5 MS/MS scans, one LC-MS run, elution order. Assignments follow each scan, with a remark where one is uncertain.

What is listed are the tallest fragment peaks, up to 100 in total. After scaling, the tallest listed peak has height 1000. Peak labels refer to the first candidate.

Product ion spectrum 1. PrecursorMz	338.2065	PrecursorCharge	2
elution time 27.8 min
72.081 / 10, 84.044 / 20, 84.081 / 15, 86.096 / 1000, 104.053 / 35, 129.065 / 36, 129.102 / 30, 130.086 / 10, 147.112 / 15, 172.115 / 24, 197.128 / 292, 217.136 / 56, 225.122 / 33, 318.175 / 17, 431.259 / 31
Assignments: none made
Sequence: unassigned

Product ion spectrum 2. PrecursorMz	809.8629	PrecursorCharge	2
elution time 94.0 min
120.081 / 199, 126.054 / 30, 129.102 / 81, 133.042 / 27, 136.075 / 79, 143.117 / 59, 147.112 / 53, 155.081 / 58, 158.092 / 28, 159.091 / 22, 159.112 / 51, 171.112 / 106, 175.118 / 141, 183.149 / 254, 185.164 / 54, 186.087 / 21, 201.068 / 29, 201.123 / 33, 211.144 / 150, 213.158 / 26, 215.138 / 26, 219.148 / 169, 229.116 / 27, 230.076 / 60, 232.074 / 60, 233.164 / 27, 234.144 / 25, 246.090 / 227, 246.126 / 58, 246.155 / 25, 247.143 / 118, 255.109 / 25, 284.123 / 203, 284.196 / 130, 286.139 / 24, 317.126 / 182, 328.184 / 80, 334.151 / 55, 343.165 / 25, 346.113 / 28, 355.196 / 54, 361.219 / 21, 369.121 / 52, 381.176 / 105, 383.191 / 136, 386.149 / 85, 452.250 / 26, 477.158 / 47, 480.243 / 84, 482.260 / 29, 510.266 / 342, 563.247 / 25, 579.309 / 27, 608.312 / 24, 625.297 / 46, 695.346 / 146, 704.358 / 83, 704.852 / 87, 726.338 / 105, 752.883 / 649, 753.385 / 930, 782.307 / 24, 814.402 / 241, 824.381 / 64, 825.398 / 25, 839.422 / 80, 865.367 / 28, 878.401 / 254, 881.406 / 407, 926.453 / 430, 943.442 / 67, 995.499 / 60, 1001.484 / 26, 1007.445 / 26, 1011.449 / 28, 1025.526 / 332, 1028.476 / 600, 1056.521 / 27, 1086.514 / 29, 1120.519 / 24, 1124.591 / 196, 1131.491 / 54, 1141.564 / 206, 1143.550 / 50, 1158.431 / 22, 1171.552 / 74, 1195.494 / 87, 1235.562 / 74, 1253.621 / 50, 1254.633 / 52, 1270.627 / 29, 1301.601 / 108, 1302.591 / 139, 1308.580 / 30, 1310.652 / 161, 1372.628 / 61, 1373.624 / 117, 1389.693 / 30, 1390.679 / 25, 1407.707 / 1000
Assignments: none made
Sequence: no confident match

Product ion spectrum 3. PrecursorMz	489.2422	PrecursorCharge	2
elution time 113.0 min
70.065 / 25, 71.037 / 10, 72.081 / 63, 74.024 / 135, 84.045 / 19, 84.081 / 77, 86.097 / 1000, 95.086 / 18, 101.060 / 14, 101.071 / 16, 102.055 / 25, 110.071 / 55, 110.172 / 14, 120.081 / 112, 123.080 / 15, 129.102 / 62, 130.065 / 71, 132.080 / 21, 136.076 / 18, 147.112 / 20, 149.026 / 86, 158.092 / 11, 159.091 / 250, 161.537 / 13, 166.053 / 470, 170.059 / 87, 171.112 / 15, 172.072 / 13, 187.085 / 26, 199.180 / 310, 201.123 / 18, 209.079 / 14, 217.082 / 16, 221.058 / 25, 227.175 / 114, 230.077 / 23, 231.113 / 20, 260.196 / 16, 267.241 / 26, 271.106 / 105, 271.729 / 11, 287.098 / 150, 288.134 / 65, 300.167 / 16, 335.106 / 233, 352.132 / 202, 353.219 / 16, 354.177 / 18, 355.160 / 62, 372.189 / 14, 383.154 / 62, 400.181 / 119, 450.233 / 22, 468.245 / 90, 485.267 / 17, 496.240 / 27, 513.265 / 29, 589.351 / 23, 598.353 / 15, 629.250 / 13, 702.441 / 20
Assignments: Imm-L/I at 86.097; y1 at 166.053; a2 at 199.180; Imm-W at 159.091; y2 at 352.132; int GND at 287.098; int LGND at 400.181; b2 at 227.175; y2-CH4SO at 288.134; b5 at 513.265; b5-NH3 at 496.240; y1-CH4SO at 102.055; int ND at 230.077; int LG at 171.112; int GN at 172.072
Sequence: LLGNDIWM(ox)
Confidence: 50%
Alternative assignments: anything else 50%

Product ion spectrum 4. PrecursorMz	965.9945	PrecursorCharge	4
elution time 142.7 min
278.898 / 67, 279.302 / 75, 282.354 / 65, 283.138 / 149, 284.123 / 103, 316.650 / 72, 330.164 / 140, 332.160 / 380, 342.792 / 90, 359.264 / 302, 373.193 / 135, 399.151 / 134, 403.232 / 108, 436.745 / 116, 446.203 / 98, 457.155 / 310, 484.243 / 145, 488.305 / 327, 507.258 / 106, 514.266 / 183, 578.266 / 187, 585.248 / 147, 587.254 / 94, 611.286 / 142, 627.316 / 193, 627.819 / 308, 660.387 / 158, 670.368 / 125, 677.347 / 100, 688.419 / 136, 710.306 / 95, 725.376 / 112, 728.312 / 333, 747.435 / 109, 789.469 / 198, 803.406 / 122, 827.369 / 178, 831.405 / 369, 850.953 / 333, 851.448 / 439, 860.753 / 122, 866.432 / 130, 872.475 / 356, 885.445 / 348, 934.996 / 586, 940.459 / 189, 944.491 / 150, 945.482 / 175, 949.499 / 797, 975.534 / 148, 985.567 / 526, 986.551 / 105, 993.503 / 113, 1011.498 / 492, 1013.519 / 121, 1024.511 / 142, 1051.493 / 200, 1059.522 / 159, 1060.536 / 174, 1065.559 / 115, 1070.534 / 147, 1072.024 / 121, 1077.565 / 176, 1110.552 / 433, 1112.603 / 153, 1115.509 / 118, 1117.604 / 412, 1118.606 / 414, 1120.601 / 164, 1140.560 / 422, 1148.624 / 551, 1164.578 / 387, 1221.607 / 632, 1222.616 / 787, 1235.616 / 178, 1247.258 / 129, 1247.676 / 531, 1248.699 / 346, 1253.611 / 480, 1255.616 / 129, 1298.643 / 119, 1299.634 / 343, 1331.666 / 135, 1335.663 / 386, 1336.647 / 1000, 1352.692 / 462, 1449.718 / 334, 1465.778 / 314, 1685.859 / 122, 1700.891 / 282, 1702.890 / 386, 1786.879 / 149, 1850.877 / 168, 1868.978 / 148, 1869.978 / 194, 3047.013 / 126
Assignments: none made
Sequence: not identified

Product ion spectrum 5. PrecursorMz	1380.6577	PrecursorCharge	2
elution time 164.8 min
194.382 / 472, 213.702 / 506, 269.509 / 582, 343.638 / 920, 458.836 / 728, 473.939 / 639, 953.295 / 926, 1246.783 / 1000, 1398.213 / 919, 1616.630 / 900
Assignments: b16 at 1616.630
Sequence: LNTPC(cam)SSSNGSEPNNGILSRPM(ox)QRK
Confidence: 60%
Alternative assignments: anything else 40%

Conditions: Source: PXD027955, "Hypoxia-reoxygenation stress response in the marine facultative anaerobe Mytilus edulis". Sample origin: Mytilus edulis. The enzyme used for digestion was trypsin. Instrument | Q Exactive.